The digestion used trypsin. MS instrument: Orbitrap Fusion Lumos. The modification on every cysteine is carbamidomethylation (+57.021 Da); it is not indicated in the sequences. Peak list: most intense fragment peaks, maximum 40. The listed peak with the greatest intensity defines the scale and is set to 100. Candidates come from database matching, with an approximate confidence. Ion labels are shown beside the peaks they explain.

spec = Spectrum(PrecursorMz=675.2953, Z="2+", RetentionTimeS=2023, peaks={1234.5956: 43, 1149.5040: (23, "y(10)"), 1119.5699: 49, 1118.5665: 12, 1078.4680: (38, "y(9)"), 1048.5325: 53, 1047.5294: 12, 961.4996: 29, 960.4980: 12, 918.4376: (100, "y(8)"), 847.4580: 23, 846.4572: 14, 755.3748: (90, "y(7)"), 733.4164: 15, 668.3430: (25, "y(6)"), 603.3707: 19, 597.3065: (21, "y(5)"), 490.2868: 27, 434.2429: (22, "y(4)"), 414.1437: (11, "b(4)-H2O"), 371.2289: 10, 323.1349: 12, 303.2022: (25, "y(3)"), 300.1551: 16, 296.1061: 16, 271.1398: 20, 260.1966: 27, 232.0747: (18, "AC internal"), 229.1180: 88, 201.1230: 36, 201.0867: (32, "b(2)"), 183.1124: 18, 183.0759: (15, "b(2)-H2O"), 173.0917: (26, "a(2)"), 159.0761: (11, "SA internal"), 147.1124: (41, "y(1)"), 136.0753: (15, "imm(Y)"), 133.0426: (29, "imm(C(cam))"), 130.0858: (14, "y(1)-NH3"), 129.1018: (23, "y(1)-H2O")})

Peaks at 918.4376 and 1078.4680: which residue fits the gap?
A gap of 160.0304 fits cysteine (C) with carbamidomethylation, residue mass 160.0306.

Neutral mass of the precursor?
1348.576 Da, from (m/z − 1.00728) × 2.

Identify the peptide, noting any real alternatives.
EAACYSAYMGVK
P(correct): 0.99
Probable co-eluting peptide: LDASNNELTEIK (2+), giving 229.1180 (b(2)) | 260.1966 (y(2)) | 300.1551 (b(3)) | 490.2868 (y(4)) | 603.3707 (y(5)) | 846.4572 (y(7)) | 960.4980 (y(8)) | 1047.5294 (y(9)) | 1118.5665 (y(10))